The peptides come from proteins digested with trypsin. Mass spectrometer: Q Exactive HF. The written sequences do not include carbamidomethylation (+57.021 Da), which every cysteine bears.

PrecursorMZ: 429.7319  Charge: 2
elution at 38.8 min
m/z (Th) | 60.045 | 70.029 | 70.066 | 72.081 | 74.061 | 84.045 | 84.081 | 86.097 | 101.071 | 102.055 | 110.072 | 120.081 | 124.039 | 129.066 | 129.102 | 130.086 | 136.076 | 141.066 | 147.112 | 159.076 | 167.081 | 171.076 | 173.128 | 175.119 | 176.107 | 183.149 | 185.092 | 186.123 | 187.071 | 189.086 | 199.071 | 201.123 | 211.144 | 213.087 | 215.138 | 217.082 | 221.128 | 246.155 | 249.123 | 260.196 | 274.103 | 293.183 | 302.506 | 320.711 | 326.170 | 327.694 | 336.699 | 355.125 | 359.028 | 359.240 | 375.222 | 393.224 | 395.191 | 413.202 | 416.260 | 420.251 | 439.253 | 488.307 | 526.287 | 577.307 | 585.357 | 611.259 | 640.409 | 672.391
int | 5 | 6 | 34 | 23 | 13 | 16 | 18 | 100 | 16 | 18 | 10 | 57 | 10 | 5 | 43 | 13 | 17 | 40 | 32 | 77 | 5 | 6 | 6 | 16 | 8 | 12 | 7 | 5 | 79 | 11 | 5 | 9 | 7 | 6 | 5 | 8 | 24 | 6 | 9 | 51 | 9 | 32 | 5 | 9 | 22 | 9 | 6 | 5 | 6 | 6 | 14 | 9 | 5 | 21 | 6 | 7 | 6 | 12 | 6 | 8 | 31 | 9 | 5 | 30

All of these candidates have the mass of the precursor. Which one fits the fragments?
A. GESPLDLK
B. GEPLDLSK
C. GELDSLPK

A = GESPLDLK. How many b and y ions does each candidate match? 10 for A, 4 for B and 4 for C.

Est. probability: 99%
Assignments:
mz,ion
86.097,immonium L/I
187.071,b_2
159.076,a_2
260.196,y_2
129.102,y_1-H2O
70.066,immonium P
293.183,y_5(2+)
147.112,y_1
585.357,y_5
672.391,y_6
326.170,internal-PLD
413.202,internal-SPLD
102.055,immonium E
84.081,immonium K-NH3
84.045,immonium E-H2O
375.222,y_3
130.086,y_1-NH3
488.307,y_4
183.149,internal-PL-CO
189.086,internal-ES-CO
274.103,b_3
327.694,y_6-H2O(2+)
217.082,internal-ES
211.144,internal-PL
185.092,internal-SP
336.699,y_6(2+)
439.253,internal-PLDL
60.045,immonium S
167.081,internal-SP-H2O
199.071,internal-ES-H2O